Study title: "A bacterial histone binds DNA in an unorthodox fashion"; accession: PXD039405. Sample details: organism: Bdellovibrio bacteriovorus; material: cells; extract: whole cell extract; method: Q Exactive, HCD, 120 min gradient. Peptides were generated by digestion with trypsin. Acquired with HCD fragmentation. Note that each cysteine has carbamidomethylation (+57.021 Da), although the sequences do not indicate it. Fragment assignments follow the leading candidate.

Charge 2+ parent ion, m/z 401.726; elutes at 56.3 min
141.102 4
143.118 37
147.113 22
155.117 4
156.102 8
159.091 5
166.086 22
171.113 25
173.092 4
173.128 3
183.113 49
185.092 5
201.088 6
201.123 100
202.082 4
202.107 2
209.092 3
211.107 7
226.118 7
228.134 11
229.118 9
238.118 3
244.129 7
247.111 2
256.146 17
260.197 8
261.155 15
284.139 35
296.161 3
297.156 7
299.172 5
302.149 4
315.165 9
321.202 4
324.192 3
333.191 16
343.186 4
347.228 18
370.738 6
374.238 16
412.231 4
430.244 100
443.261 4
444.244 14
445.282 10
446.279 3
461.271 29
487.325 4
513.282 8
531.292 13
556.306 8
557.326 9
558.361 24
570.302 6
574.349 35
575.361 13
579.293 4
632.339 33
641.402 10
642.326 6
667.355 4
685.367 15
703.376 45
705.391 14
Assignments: y1 = 147.113; y2 = 333.191; y3 = 430.244; y4 = 531.292; y5 = 632.339; y6 = 703.376; b2 = 171.113; y3-H2O = 412.231; y4-H2O = 513.282; y6-H2O = 685.367; y6-H2O^2+ = 343.186; a2 = 143.118; immonium W = 159.091
Call: VATTPWK - very strong, 99%
PTMs: none
Chemical formula: C38H59N9O10
Calculated mass: 801.4385 Da
Intensity explained: 35%
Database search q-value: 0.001
From protein: LysM domain-containing protein (B9G79_17925, A0A1Z3NCX2)
Species: Bdellovibrio bacteriovorus
Measured neutral mass: 801.437 Da
Stretches of unproven order: none